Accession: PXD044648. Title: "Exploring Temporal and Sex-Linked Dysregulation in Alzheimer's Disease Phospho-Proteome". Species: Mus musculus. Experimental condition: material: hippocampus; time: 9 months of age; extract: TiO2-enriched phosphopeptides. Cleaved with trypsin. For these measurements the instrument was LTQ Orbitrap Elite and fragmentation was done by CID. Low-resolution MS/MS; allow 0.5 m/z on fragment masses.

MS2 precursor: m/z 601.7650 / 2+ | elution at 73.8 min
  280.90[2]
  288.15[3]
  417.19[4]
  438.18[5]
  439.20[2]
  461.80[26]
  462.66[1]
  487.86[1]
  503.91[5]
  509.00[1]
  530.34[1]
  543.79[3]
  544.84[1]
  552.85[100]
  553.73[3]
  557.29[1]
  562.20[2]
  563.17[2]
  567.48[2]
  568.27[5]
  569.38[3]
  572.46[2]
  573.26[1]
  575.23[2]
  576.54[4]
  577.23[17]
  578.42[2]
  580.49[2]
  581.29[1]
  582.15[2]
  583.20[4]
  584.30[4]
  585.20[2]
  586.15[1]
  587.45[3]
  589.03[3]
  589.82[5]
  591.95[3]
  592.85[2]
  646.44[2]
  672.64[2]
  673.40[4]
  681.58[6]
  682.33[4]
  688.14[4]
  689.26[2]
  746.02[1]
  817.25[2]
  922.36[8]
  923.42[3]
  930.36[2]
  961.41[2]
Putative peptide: S(ph)LPGS(ph)ALELR, firm, 99%
Modifications: phosphorylation on S1 and phosphorylation on S5 | Elemental formula: C45H81N13O21P2 | Backbone bonds with an ion: 2 of 9 | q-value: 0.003 | Neutral mass: 1201.515 Da | Order taken from the database: S1-L2, P3-E8, L9-R10
Identified fragments:
| m/z | ion |
|---|---|
| 552.85 | parent-H3PO4²⁺ |
| 461.80 | y8²⁺ |
| 922.36 | y8 |
| 688.14 | b7-H3PO4 |
| 923.42 | y8 13C |
| 288.15 | y2 |
| 280.90 | b2 |
| 817.25 | b8-H3PO4 |
| 575.23 | b6-H3PO4 |
| 930.36 | b9-H3PO4 |
| 689.26 | b7-H3PO4 13C |